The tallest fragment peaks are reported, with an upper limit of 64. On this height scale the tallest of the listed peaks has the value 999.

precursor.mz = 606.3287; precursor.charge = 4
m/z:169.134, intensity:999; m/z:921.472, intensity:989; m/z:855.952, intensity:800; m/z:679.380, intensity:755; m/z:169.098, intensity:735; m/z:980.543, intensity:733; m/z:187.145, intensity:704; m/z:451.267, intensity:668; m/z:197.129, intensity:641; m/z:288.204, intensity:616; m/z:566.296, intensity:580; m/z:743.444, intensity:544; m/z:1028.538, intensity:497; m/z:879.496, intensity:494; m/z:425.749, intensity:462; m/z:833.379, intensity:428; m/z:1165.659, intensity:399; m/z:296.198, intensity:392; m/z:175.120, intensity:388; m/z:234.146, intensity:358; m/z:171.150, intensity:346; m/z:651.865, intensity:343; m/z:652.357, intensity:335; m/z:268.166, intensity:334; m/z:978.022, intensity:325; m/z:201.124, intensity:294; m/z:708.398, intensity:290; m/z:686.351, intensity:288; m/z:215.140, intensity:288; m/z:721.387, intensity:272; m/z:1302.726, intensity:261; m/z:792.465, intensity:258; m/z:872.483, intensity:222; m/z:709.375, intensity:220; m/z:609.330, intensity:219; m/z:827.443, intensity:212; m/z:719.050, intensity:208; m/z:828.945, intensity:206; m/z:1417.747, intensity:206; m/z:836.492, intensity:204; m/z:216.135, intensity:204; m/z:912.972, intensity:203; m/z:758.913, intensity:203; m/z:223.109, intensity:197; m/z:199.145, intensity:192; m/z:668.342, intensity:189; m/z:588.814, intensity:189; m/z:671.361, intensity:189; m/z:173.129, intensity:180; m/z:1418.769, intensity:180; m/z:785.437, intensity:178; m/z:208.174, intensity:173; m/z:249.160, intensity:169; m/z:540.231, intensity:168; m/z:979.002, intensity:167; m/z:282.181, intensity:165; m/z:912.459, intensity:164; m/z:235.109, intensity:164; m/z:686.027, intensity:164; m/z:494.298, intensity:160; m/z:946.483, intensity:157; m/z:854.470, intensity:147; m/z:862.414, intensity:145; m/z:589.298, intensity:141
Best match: APVVTIMGHVDHGKTSLLDYIR
ID confidence: 99%
Runners-up: none
PTMs: none | Theoretical neutral mass: 2421.2838 Da | Precursor error: +0.8 ppm | Cleavages seen: 19 of 21 | Residues the ladder does not order: A1-P2, G13-K14
Peak labels:
mz,ion
169.098,b2
169.134,internal PV-CO
171.150,internal VV-CO
173.129,internal VT-CO
175.120,y1
187.145,internal TI-CO
197.129,internal PV
199.145,internal VV
201.124,internal VT
215.140,internal TI
268.166,b3
288.204,y2
296.198,internal PVV
451.267,y3
566.296,y4
651.865,y11^2
679.380,y5
686.027,y18^3
709.375,y12^2
719.050,y19^3
758.913,y13^2
792.465,y6
827.443,y14^2
855.952,y15^2
879.496,y7
912.459,y16-H2O^2
921.472,y16^2
978.022,y17^2
980.543,y8
1028.538,y18^2
1165.659,y10
1302.726,y11
1417.747,y12
Likely also present: ERAEISM(ox)LEGAVLDIR, 3+, precursor 606.65. Ions: b6 686.351, y7 743.444, b7 833.379, y8 872.483

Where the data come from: Proteins were subjected to digestion with trypsin. Instrument: Q Exactive (fragmentation by HCD).